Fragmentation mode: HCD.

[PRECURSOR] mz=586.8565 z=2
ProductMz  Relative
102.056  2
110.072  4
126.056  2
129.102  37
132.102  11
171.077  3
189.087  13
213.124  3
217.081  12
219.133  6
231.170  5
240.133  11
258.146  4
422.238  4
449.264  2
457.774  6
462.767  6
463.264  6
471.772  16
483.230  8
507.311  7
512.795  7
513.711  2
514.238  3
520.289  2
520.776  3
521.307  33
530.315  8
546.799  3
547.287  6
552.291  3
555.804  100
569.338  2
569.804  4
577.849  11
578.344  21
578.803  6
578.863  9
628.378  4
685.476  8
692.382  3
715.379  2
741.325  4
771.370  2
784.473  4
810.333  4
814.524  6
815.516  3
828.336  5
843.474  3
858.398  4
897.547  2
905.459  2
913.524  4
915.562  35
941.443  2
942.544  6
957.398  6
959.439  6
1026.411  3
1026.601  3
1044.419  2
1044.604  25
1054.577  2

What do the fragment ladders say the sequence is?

Precursor: m/z 586.8565; charge: 2+; neutral mass: 1171.698 Da.

The y series is read from the C-terminus and starts from water plus a proton (19.018):
y1 132.102: +113.084 = L/I
y2 231.170: +99.068 = V
y(n) 685.476: +454.306 = a gap that this step does not resolve
y(n) 814.524: +129.048 = E
y(n) 915.562: +101.038 = T
y(n) 1044.604: +129.042 = E
From: last y ion; to: whole peptide (MH+); difference: 128.10 = K

b ions: N-terminus first, starting mass one proton (1.007):
b2 258.146: +257.139 = a gap that may be E + K, or R + T (this step gives no order)
b(n) 715.379: +457.233 = a gap that this step does not resolve
b(n) 843.474: +128.095 = K
b(n) 942.544: +99.070 = V
Last b ion to whole peptide (MH+, less water): 212.15 = a gap that may be L/I + V (this step gives no order)

From b 715.379, y 685.476 and the neutral mass: 227.14 = a gap that may be A + R, or L/I + N, or Q + V (this step gives no order)

These singly charged ions give only part of the sequence: KETE{227.14}KVVL. Each L may be isoleucine.

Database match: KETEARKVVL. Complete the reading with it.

- AR: calculated 227.138, observed 227.14
The whole peptide comes to 1171.692 Da, against 1171.698 measured.

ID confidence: confident
Annotation:
  102.056 immonium E
  132.102 y1
  231.170 y2
  240.133 b2-18
  258.146 b2
  422.238 b7(2+)
  462.767 b8-18(2+)
  463.264 b8-17(2+)
  471.772 b8(2+)
  512.795 b9-17(2+)
  521.307 b9(2+)
  577.849 prec-18(2+)
  578.344 prec-17(2+)
  685.476 y6
  715.379 b6
  814.524 y7
  843.474 b7
  897.547 y8-18
  915.562 y8
  942.544 b8
  1026.601 y9-18
  1044.604 y9